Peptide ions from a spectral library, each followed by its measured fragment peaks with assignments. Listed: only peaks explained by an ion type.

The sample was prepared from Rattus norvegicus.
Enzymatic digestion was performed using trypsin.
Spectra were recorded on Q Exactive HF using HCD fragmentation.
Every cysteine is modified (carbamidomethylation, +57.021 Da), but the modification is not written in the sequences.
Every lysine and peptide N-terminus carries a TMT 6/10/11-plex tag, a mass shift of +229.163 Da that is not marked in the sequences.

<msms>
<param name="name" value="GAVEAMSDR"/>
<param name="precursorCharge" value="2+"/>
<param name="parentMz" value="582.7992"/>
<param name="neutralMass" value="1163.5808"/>
<mass>175.119 990.472 230.171 657.378 586.339 579.255 788.417 158.093 360.152 573.793 457.298 112.087 358.228 104.053 273.120 102.055 807.369 287.192 875.450 574.286 330.235 629.386 290.147 377.178</mass>
<I>100 56 41 38 37 20 20 17 16 14 13 13 11 11 10 9 7 6 6 6 5 5 5 4</I>
<ion>"y1" "b8" "tag ion" "b5" "b4" "y5" "b6" "y1-NH3" "y3-NH3" "prec-H2O 2+" "b3" "R-NH3 immonium" "b2" "M immonium" "y2-NH3" "E immonium" "y7" "b1" "b7" "prec-NH3 2+" "a2" "a5" "y2" "y3"</ion>
</msms>
Assignment confidence: near certain, 99%

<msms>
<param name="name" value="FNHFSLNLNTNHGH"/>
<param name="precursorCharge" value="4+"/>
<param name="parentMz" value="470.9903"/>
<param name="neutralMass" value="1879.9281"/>
<mass>110.072 120.081 491.283 431.725 628.341 545.288 422.720 230.171 314.675 213.099 173.129 156.077 350.157 479.263 388.208 565.250 195.088 662.268 600.345 201.123 679.294 252.110 235.110 611.317 228.136 464.201 200.140 183.113 488.269 377.239</mass>
<I>100 62 44 38 35 27 26 26 24 22 20 18 17 12 11 11 11 10 9 9 9 7 7 7 7 6 6 6 6 5</I>
<ion>"H immonium" "F immonium" "b2" "b5 2+" "b3" "b7 2+" "b5-H2O 2+" "tag ion" "b3 2+" "y2" "SL-CO internal" "y1" "y3" "b6-H2O 2+" "b4 2+" "y5" "y2-H2O" "y6-NH3" "a3" "SL internal" "y6" "NH internal" "FS internal" "b3-NH3" "LN internal" "y4" "LN-CO internal" "SL-H2O internal" "b6 2+" "b1"</ion>
</msms>
Assignment confidence: near certain, 99%

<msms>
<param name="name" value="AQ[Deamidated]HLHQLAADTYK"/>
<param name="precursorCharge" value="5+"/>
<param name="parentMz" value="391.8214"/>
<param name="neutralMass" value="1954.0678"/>
<mass>376.276 136.076 473.259 230.171 110.072 529.803 565.321 409.230 658.353 680.392 539.347 567.308 817.455 217.082 273.213 101.072 600.839 199.070 359.252 430.251 521.291 353.540 315.841</mass>
<I>100 92 29 24 20 19 15 14 12 9 8 8 5 4 4 4 3 3 3 3 3 3 3</I>
<ion>"y1" "Y immonium" "b6 2+" "tag ion" "H immonium" "b7 2+" "b8 2+" "b5 2+" "b10 2+" "b4" "y2" "b3" "b5" "DT internal" "a1" "Q immonium" "b9 2+" "DT-H2O internal" "y1-NH3" "b2" "b7-NH3 2+" "b7 3+" "b6 3+"</ion>
</msms>
Assignment confidence: near certain, 98%

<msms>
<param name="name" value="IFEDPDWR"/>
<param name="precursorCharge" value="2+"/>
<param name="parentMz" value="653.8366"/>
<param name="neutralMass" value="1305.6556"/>
<mass>361.198 734.393 573.279 230.170 946.476 175.119 343.254 120.081 159.091 315.259 619.368 344.171 490.324 102.056 964.421 556.251 112.088 158.093 831.452</mass>
<I>100 48 31 25 23 14 14 8 8 8 7 5 4 3 3 2 2 1 1</I>
<ion>"y2" "b4" "y4" "tag ion" "b6" "y1" "b1" "F immonium" "W immonium" "a1" "b3" "y2-NH3" "b2" "E immonium" "y7" "y4-NH3" "R-NH3 immonium" "y1-NH3" "b5"</ion>
</msms>
Assignment confidence: near certain, 99%

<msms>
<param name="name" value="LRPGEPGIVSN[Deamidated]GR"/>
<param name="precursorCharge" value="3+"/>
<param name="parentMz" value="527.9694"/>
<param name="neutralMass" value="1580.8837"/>
<mass>232.141 230.171 343.255 675.884 175.119 315.260 800.430 158.093 391.740 112.088 765.447 574.852 533.270 482.324 434.202 102.056 618.370 400.719 703.378</mass>
<I>100 94 72 52 48 41 18 16 14 13 12 11 10 10 10 9 8 7 7</I>
<ion>"y2" "tag ion" "b1" "b11 2+" "y1" "a1" "y8" "y1-NH3" "b5 2+" "R-NH3 immonium" "b5-NH3" "b9 2+" "y5" "b2-NH3" "y4" "E immonium" "b10 2+" "y8 2+" "y7"</ion>
</msms>
Assignment confidence: near certain, 99%